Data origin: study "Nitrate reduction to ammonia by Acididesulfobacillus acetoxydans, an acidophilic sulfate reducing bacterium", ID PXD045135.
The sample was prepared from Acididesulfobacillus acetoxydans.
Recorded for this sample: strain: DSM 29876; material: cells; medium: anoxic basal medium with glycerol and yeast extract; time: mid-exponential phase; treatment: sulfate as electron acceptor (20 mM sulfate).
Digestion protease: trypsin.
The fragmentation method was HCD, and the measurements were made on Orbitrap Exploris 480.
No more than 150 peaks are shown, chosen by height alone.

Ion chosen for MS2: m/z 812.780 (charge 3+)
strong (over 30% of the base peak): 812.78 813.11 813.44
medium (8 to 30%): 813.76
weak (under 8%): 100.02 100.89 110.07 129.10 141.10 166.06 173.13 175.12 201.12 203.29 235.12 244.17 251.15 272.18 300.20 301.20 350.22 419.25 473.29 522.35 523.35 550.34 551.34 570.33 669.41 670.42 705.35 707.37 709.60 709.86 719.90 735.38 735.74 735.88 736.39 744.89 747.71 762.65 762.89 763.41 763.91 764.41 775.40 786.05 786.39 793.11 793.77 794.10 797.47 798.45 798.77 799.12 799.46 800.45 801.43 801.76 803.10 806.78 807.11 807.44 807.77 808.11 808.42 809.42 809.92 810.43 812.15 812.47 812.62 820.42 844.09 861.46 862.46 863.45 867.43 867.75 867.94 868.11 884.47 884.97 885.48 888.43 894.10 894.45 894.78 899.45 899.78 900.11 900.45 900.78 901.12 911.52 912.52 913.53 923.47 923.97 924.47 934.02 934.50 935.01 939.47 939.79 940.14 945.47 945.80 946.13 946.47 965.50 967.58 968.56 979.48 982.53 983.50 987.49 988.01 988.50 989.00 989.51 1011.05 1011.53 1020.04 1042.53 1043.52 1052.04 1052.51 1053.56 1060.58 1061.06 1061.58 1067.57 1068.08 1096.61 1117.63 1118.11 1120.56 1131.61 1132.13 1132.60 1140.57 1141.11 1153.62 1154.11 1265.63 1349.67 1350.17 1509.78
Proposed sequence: LWNRVLESGREEGIQPVGLGAR (near certain, 99%)
Modified residues: none
Molecular formula: C106H174N34O32
Bond coverage: 11 of 21
Protein's organism: Acididesulfobacillus acetoxydans
Order not shown by the fragments: L1-R4, V5-E7, G9-E11, G13-I14, P16-V17, G20-A21
Interpreted peaks: [(175.12, "y1"), (272.18, "a2"), (473.29, "y5"), (570.33, "b4"), (669.41, "y7"), (719.90, "y14^2+"), (735.38, "b12^2+"), (735.88, "b12^2+ M+1"), (763.41, "y15^2+"), (763.91, "y15^2+ M+1"), (764.41, "y15^2+ M+2"), (797.47, "y8"), (806.78, "prec-18^3+"), (807.11, "prec-17^3+"), (807.44, "prec-17^3+ M+1"), (812.78, "prec^3+"), (813.11, "prec^3+ M+1"), (813.44, "prec^3+ M+2"), (820.42, "b14^2+"), (884.47, "b15^2+"), (911.52, "b7"), (912.52, "b7 M+1"), (923.97, "b16-18^2+"), (924.47, "b16-17^2+"), (934.02, "y18^2+"), (967.58, "y10"), (982.53, "b17^2+"), (1011.05, "b18^2+"), (1060.58, "y20-17^2+"), (1067.57, "b19^2+"), (1096.61, "y11"), (1131.61, "b21^2+"), (1153.62, "y21-17^2+"), (1154.11, "y21-17^2+ M+1"), (1509.78, "b13-17")]